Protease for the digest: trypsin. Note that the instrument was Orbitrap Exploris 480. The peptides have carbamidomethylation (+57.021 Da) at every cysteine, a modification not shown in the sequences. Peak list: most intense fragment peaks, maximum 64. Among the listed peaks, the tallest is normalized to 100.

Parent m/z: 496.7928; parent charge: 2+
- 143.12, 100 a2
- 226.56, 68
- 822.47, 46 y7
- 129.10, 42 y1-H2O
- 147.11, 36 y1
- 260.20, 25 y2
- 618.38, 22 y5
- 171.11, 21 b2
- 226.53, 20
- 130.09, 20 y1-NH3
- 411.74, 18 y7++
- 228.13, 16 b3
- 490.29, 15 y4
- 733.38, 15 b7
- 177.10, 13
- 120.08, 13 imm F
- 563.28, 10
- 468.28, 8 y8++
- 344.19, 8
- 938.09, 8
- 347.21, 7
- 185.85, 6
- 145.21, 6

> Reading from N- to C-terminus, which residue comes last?
Lysine, written K.

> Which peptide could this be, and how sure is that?
GLGFKTELK
Probability correct: 99%

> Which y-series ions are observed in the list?
y1, y2, y4, y5, y7 and y8.

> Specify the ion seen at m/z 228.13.
The signal at m/z 228.13 is annotated b3: the first 3 residues (GLG), charge 1+.